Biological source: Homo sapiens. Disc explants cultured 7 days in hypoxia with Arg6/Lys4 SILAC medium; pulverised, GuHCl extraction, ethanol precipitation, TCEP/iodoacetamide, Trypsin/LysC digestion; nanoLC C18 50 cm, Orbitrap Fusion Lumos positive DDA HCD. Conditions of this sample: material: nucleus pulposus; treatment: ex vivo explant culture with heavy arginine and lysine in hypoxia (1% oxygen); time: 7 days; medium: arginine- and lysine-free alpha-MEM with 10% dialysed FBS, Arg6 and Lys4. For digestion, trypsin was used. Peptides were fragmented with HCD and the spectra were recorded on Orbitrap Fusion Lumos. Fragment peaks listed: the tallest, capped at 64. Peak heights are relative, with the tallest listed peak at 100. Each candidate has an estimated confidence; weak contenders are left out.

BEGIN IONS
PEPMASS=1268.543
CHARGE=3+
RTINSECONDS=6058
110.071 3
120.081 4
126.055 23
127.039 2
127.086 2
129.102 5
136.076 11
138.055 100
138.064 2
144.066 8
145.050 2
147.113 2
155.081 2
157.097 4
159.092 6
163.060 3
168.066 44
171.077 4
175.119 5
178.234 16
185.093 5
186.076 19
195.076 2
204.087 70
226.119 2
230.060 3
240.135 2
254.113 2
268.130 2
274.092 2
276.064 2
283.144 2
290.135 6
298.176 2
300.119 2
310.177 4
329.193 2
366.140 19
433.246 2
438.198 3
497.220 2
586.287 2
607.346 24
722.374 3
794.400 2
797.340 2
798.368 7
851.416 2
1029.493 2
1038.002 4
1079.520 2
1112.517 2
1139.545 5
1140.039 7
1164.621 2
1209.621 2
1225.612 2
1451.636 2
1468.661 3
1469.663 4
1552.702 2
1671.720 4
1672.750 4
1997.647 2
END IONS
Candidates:
* YFWYHNDTLLDPSLYK, glycosylated (about 1728 Da of glycan, composition uncertain), taking the precursor as the M+1 isotope peak (highly likely, 90%)
Precursor neutral mass: 3802.607 Da
What each peak is:
110.071 H immonium
120.081 F immonium
129.102 y1-H2O
136.076 Y immonium
138.055 ox HexNAc fragment
144.066 ox HexNAc fragment
147.113 y1
157.097 internal-PS-CO
159.092 W immonium
168.066 ox HexNAc-2H2O
185.093 internal-PS
186.076 ox HexNAc-H2O
204.087 ox HexNAc
283.144 a2
298.176 internal-PSL
300.119 internal-DPS
310.177 y2
366.140 ox HexHexNAc
497.220 b3
607.346 y5
722.374 y6
797.340 b5
1038.002 Y0 2+
1139.545 Y1 2+
1140.039 Y1 2+ iso1
1164.621 y10
1451.636 b11-NH3
1468.661 b11
1469.663 b11 iso1